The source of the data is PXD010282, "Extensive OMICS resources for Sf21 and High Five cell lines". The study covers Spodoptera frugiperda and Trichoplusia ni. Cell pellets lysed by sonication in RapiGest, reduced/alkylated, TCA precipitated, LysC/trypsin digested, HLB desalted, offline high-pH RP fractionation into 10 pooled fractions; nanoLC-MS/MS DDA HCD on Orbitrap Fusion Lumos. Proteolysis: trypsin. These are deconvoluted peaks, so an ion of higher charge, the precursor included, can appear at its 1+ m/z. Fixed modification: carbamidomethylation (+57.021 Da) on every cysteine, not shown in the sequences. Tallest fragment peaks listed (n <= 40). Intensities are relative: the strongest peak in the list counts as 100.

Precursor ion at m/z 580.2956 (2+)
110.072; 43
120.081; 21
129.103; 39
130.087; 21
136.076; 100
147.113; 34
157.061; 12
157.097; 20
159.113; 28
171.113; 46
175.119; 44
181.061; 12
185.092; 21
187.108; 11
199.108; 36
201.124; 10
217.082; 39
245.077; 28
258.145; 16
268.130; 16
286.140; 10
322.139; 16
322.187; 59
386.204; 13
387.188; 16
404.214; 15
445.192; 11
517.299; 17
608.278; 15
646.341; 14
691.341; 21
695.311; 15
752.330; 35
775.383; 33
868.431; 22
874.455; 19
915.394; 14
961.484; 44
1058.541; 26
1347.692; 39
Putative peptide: TPSVEEIQEK
ID confidence: 99%
Competing matches: nothing close
Mass error: -0.2 ppm | Intensity explained: 40% | Bond coverage: 8 of 9
Fragment matches:
a_2: 171.113
y_8: 961.484
y_1-H2O: 129.103
b_2: 199.108
y_1: 147.113
y_6: 775.383
y_9: 1058.541
y_1-NH3: 130.087
y_7: 874.455
y_4: 517.299
b_3-H2O: 268.130
a_3: 258.145
y_3-NH3: 387.188
y_3: 404.214
y_5: 646.341
y_3-H2O: 386.204
internal SVEE: 445.192
b_3: 286.140